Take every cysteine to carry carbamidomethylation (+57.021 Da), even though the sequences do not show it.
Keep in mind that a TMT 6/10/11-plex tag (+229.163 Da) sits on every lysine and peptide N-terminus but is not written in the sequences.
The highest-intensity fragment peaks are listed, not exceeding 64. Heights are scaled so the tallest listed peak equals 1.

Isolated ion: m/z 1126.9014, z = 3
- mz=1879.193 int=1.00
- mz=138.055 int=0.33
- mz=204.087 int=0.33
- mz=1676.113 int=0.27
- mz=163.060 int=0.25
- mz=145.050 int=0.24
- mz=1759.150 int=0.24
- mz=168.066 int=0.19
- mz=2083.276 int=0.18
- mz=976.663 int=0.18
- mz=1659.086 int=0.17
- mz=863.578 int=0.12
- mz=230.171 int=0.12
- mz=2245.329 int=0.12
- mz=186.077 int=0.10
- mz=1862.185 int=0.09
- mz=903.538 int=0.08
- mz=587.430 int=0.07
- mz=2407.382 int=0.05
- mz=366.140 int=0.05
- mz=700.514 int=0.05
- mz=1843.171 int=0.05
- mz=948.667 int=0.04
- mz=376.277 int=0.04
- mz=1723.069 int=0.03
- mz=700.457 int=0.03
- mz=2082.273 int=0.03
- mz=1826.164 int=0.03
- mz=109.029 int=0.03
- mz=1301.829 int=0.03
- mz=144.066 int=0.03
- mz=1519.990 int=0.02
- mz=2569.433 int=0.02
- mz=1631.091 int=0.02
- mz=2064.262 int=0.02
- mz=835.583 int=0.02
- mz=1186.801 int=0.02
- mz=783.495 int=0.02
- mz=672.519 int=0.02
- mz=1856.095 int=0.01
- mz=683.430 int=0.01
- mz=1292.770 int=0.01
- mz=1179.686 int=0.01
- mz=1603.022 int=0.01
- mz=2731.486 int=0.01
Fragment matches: 376.277 (y1) | 700.457 (y4) | 587.430 (b1) | 700.514 (b2) | 863.578 (b3) | 976.663 (b4) | 1186.801 (b6) | 683.430 (y4-NH3) | 672.519 (a2) | 835.583 (a3) | 948.667 (a4) | 138.055 (HexNAc fragment) | 144.066 (HexNAc fragment) | 168.066 (HexNAc-2H2O) | 186.077 (HexNAc-H2O) | 204.087 (HexNAc) | 366.140 (HexHexNAc) | 1676.113 (Y0) | 1879.193 (Y1) | 2082.273 (Y2) | 230.171 (cleaved tag)
Sequences that fit: {"KIYIPLN[Glycan:HexNAc2Hex8]K": "90%"}
Modifications: an N-glycan of composition HexNAc2Hex8 on N7; Formula: C136[13C]12H247N16[15N]3O67; Matched intensity: 64%; Source protein: Nicastrin (NCSTN, Q92542); Organism: Homo sapiens; Measured neutral mass: 3377.682 Da; Residues the ladder does not order: P5-L6

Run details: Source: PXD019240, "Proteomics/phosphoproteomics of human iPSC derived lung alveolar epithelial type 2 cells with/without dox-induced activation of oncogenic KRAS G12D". Material from Homo sapiens was analysed. Sample conditions: strain: iPSC line with NKX2-1 GFP and SFTPC tdTomato reporters; material: iPSC-derived alveolar epithelial type 2 cells; genotype: doxycycline-inducible KRAS G12D in AAVS1; extract: whole proteome; tmt mix: doxycycline vs vehicle. The protein sample was treated with trypsin for digestion. The instrument was Q Exactive HF-X. The software merged each recognised isotope cluster into one peak at charge 1.